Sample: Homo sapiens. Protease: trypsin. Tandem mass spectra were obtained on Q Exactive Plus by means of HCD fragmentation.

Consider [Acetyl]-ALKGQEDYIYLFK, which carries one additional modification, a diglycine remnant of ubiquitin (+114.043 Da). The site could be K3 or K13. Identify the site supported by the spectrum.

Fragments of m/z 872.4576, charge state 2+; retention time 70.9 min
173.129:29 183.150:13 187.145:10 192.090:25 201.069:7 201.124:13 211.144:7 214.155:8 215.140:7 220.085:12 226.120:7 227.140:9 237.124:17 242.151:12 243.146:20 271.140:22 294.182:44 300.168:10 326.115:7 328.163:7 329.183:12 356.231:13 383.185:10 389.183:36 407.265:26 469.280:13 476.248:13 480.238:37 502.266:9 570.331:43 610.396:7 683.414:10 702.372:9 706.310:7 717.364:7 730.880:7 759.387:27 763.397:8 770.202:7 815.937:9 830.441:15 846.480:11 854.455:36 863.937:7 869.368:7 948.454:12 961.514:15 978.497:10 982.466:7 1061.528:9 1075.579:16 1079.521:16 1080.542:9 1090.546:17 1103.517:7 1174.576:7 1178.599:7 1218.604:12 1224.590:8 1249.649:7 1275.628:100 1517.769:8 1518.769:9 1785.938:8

K3 bears the modification, and the peptide is [Acetyl]-ALK[GG]GQEDYIYLFK. There is a fit between y(2) at 294.182, y(4) at 570.331 and y(10) at 1275.628 and K3, and none between y(2) at 294.182, y(4) at 570.331 and y(10) at 1275.628 and K13.

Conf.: 99%
Peak labels: b(2) at 227.140; y(2) at 294.182; y(3) at 407.265; b(3) at 469.280; y(4) at 570.331; y(5) at 683.414; y(11)(2+) at 759.387; y(12)(2+) at 815.937; y(6) at 846.480; prec-17(2+) at 863.937; y(7) at 961.514; y(8) at 1090.546; b(9) at 1174.576; y(9) at 1218.604; y(10) at 1275.628; y(11) at 1517.769; y(11) iso1 at 1518.769